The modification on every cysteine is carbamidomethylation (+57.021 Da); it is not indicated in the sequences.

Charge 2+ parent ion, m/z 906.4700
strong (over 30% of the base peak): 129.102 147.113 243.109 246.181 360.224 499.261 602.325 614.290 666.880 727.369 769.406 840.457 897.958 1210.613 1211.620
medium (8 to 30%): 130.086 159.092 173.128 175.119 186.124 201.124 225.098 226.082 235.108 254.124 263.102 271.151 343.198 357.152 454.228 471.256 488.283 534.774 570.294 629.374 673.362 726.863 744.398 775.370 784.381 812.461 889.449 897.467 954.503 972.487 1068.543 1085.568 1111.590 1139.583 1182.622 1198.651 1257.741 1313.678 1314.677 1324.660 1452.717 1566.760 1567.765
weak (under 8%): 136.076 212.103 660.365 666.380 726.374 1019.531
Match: NRIDDLLNNAANQNVK 0.99
Mods: none | Calculated monoisotopic mass: 1810.9286 Da | Error: -1.7 ppm | Bond coverage: 13 of 15 | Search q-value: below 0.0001 | Source protein: NAD-dependent malic enzyme (maeA, B6EK11) | Neutral mass: 1810.925 Da
Fragment annotation:
129.102	y(1)-H2O
130.086	y(1)-NH3
147.113	y(1)
243.109	internal-NQ
246.181	y(2)
254.124	b(2)-NH3
271.151	b(2)
343.198	y(3)-NH3
357.152	internal-NQN
360.224	y(3)
471.256	y(4)-NH3
488.283	y(4)
499.261	b(4)
534.774	b(9) 2+
570.294	b(10) 2+
602.325	y(5)
614.290	b(5)
673.362	y(6)
726.863	b(13) 2+
727.369	b(6)
744.398	y(7)
775.370	b(14)-NH3 2+
812.461	a(7)
840.457	b(7)
897.467	precursor-H2O 2+
897.958	precursor-NH3 2+
954.503	b(8)
972.487	y(9)
1068.543	b(9)
1085.568	y(10)
1111.590	a(10)
1139.583	b(10)
1182.622	a(11)
1198.651	y(11)
1210.613	b(11)
1211.620	b(11) isotope
1313.678	y(12)
1314.677	y(12) isotope
1324.660	b(12)
1452.717	b(13)
1566.760	b(14)
1567.765	b(14) isotope

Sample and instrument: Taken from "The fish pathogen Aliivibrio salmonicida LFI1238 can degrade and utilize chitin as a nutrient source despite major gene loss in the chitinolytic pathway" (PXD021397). Source species: Aliivibrio salmonicida LFI1238. Conditions of this sample: strain: LFI1238; medium: minimal medium with 1% beta-chitin as sole carbon source; time: mid-exponential phase. Proteolytic enzyme: trypsin. Spectra were acquired by HCD fragmentation; the instrument was Q Exactive.